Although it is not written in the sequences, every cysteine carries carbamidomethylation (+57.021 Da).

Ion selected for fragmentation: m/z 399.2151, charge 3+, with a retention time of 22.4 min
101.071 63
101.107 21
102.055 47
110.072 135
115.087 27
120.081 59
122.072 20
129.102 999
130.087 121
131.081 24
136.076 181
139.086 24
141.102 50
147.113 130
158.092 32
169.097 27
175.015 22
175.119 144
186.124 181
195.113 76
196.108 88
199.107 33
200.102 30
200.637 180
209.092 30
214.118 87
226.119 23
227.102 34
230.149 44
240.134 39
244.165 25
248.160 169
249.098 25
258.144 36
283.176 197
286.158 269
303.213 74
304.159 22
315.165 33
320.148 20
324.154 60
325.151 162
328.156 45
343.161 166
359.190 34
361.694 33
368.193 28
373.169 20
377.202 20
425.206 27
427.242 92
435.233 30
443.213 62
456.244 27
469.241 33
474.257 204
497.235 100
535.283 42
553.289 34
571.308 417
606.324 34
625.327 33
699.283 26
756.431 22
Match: [Formyl]-GKEPGKPPETK
Reliability: 85%
Monoisotopic mass: 1194.6245 Da | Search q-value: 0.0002 | Source protein: Triadin (Trdn, E9Q9K5) | Position in protein: 344-354 | Taxon: Mus musculus | Order not fixed by the main ion series: G1-K2
Assignments:
101.107 → imm K
102.055 → imm E
129.102 → y1-H2O
130.087 → y1-NH3
147.113 → y1
186.124 → a2
195.113 → internal PP
196.108 → b2-H2O
199.107 → internal EP-CO
209.092 → internal EP-H2O
214.118 → b2
227.102 → internal EP
230.149 → y2-H2O
240.134 → internal KE-H2O
248.160 → y2
258.144 → internal KE
283.176 → internal PGK
286.158 → y5(2+)
315.165 → a3
324.154 → internal PPE
325.151 → b3-H2O
343.161 → b3
359.190 → y3-H2O
361.694 → b7(2+)
377.202 → y3
425.206 → internal PPET
427.242 → y8(2+)
456.244 → y4-H2O
469.241 → a5
474.257 → y4
497.235 → b5
571.308 → y5
606.324 → internal PGKPPE
625.327 → b6
756.431 → y7

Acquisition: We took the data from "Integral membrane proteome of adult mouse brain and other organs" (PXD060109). Sample source (organism): Mus musculus. Sample details: genotype: wild type; material: skeletal muscle; extract: integral membrane fraction (carbonate-extracted); time: adult. The digest was prepared with trypsin.